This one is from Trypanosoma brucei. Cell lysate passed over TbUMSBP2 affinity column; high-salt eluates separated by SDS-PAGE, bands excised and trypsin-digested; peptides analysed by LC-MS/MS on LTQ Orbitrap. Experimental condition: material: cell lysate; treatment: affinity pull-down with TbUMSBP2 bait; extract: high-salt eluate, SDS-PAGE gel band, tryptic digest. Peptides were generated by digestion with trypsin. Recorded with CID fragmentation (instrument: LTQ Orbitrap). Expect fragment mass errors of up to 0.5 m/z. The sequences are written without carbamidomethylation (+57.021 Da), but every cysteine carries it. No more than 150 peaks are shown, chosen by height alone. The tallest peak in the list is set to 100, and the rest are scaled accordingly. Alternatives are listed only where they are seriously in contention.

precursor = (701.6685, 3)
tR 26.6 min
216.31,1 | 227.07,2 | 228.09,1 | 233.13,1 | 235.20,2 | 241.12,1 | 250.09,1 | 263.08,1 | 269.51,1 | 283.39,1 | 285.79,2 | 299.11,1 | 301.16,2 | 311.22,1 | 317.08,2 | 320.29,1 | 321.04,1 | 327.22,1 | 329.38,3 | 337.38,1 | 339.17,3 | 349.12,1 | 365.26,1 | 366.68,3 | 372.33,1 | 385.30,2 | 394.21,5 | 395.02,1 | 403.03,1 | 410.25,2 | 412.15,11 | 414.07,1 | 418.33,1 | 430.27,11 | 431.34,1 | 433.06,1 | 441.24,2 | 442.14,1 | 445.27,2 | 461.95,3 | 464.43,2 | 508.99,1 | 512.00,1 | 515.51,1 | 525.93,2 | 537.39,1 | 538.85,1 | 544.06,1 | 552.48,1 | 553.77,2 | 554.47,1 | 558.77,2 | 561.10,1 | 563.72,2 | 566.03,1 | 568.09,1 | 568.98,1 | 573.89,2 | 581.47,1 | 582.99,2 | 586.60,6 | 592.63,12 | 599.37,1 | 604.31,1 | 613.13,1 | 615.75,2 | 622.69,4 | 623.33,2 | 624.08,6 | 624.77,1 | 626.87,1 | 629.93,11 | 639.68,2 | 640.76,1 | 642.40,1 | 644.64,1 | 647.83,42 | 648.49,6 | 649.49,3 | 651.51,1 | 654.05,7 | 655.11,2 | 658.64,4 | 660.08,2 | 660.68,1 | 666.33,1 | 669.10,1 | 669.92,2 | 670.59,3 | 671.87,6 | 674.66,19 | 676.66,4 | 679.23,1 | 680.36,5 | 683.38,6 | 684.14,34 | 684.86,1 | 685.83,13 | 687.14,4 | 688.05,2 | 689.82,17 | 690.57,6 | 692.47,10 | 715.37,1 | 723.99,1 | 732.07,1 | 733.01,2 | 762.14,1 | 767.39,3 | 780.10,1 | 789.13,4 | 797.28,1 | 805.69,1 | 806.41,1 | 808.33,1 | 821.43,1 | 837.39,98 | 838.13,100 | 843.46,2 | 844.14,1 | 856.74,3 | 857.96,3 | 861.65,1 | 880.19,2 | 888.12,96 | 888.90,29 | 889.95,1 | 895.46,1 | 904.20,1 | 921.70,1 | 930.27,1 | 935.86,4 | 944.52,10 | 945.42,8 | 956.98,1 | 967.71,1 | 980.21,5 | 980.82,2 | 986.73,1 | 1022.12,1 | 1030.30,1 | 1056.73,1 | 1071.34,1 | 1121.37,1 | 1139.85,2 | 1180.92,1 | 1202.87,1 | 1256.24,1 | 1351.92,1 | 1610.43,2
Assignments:
ion	m/z
a4	301.16
b4	329.38
b5-H2O	412.15
b5	430.27
b5 M+1	431.34
y15^3 or y10-H2O^2	592.63
y16^3	629.93
y17-H2O^3	647.83
y13^2	789.13
y14^2	837.39
y15^2	888.12
y16^2	944.52
y17^2	980.21
Best match: GSALTPINM(+15.99)ESGNFDSKYR (confidence 98%)
Modifications: oxidation on M9
Chemical formula: C89H139N25O32S
Precursor error: +4.7 ppm
Matched intensity: 40%
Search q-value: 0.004
Protein: Phosphotransferase (Tb10.70.5820, Q38C42)
Order not fixed by the main ion series: G1-S2, I7-R19